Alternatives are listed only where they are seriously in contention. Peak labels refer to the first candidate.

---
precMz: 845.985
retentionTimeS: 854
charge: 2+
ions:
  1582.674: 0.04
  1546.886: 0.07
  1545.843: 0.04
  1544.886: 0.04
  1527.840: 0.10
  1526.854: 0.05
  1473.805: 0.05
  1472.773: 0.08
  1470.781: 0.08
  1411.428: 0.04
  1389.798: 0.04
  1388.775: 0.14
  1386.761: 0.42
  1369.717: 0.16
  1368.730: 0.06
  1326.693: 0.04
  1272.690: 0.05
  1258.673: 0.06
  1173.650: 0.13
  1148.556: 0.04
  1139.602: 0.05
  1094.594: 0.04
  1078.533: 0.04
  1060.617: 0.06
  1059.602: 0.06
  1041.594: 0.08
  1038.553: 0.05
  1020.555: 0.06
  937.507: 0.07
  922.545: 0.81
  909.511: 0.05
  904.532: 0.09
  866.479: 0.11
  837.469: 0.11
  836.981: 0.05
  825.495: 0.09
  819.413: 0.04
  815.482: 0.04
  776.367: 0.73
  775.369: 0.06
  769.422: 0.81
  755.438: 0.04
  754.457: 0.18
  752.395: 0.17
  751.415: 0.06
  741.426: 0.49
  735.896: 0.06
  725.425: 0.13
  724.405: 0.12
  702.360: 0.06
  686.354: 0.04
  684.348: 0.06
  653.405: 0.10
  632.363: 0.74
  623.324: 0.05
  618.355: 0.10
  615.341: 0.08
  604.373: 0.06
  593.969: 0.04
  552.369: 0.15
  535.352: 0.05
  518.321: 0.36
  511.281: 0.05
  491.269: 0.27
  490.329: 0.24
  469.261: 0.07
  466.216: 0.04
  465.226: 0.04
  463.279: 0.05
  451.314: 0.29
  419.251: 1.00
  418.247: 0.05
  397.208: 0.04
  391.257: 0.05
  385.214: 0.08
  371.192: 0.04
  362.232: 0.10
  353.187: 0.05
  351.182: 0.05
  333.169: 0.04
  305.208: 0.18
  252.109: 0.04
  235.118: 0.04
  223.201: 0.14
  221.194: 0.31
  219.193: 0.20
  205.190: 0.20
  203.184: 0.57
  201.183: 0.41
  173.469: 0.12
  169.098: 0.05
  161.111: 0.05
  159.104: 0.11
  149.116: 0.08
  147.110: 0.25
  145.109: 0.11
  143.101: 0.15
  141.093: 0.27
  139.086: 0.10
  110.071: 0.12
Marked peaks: 110.071 = imm H | 169.098 = internal PA | 235.118 = internal HP | 252.109 = internal NH | 371.192 = internal PATT | 391.257 = a1 | 419.251 = b1 | 451.314 = y1 | 469.261 = b6^2 | 490.329 = a2 | 518.321 = b2 | 552.369 = y2 | 604.373 = a3 | 615.341 = b3-17 | 632.363 = b3 | 653.405 = y3 | 741.426 = a4 | 751.415 = b4-18 | 752.395 = b4-17 | 754.457 = y4 | 769.422 = b4 | 825.495 = y5 | 836.981 = p-18^2 | 837.469 = p-17^2 | 866.479 = b5 | 904.532 = y6-18 | 909.511 = a6 | 922.545 = y6 | 937.507 = b6 | 1020.555 = b7-18 | 1038.553 = b7 | 1041.594 = y7-18 | 1059.602 = y7 | 1139.602 = b8 | 1173.650 = y8
Leading candidate: (itraq8)-NVNHPATTTK(itraq8) (confident, 99%)
PTMs: an iTRAQ 8-plex tag on the N-terminus and an iTRAQ 8-plex tag on K10; Formula: C59[13C]14H123N21[15N]2O22; Explained intensity: 48%; Bonds covered: 9 of 9; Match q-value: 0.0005

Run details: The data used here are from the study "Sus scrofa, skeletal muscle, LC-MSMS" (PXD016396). Sample species: Sus scrofa domesticus. Protein cleavage by trypsin. Instrument: Orbitrap Fusion (fragmentation by HCD).